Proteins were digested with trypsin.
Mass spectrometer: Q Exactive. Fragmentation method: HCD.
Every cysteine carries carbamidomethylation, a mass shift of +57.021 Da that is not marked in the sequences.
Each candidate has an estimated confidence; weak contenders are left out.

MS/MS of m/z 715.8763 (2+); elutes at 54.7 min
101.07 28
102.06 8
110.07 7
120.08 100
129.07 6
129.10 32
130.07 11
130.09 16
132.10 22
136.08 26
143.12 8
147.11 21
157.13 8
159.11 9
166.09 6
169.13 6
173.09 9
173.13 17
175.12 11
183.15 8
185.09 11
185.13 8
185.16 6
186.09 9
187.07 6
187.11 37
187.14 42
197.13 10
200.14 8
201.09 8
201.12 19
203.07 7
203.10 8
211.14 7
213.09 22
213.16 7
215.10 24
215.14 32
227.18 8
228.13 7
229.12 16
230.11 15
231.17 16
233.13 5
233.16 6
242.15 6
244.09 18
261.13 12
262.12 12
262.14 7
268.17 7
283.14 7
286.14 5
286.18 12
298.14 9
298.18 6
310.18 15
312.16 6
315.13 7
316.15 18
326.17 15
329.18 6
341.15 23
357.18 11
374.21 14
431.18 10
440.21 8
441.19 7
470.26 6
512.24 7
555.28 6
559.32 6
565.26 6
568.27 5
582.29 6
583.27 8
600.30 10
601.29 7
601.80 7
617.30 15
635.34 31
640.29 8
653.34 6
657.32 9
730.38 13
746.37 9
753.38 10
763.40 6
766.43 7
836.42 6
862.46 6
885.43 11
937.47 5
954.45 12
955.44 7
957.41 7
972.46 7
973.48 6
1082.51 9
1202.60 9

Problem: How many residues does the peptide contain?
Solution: Number of residues: 14.

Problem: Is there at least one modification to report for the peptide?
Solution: No, none.

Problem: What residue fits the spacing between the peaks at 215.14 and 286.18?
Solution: Peak-to-peak difference 71.04; matches alanine (A), residue mass 71.04.

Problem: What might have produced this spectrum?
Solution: TLAENAGLDSIDVL
Certainty: high, 99%

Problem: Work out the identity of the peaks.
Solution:
- y1, 132.10
- y2, 231.17
- b2, 215.14
- b3, 286.18
- b6, 600.30
- b7, 657.32
- b9, 885.43
- b10, 972.46
- y2-H2O, 213.16
- b2-H2O, 197.13
- b3-H2O, 268.17
- b5-NH3, 512.24
- b6-H2O, 582.29
- b6-NH3, 583.27
- b7-NH3, 640.29
- b8-NH3, 753.38
- b10-H2O, 954.45
- b10-NH3, 955.44
- a2, 187.14
- imm(E), 102.06